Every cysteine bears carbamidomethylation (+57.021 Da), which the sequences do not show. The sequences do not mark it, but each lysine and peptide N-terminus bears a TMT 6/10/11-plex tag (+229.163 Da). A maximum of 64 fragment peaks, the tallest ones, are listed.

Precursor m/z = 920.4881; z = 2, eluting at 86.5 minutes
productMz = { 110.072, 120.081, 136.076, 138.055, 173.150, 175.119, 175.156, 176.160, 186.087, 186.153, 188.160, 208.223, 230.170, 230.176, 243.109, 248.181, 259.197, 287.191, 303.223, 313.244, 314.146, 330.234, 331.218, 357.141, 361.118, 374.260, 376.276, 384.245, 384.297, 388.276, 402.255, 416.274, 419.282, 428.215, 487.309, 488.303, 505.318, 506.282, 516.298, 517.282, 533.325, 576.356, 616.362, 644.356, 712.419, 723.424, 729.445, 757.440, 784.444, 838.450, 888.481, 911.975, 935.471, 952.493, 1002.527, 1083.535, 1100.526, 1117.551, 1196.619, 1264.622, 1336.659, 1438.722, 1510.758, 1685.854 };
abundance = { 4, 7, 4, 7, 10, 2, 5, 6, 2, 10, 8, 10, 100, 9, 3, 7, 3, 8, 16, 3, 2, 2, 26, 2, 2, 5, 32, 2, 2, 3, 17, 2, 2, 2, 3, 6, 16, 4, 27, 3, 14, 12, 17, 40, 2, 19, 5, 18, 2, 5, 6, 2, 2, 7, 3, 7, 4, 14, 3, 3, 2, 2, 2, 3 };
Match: TANQLMNDFAEK, probability 0.99
Precursor error: +0.8 ppm; Matched intensity: 76%; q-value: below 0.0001; Protein: DNA repair protein RAD50 (RAD50, Q92878); Residues: 410-421; Taxon: Homo sapiens; Precursor neutral mass: 1838.962 Da; Order taken from the database: none
Ion assignments: {"imm F": 120.08, "int AN": 186.09, "cleaved tag": 230.17, "int NQ": 243.11, "a1": 303.22, "int ANQ": 314.15, "b1": 331.22, "int MND": 361.12, "a2": 374.26, "y1": 376.28, "b2-H2O": 384.25, "b2": 402.26, "y2-H2O": 487.31, "a3": 488.30, "y2": 505.32, "b3": 516.30, "y3": 576.36, "a4": 616.36, "b4": 644.36, "y4": 723.42, "a5": 729.45, "b5": 757.44, "y5": 838.45, "b6": 888.48, "precursor-NH3++": 911.98, "y6-NH3": 935.47, "y6": 952.49, "b7": 1002.53, "y7": 1083.54, "b8-NH3": 1100.53, "b8": 1117.55, "y8": 1196.62, "b9": 1264.62, "y10": 1438.72}

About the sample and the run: Source organism: Homo sapiens. Sample conditions: run type: fraction series; material: cells; fraction: 4. Proteins were subjected to digestion with trypsin. Fragmentation by HCD; spectra measured on Q Exactive HF.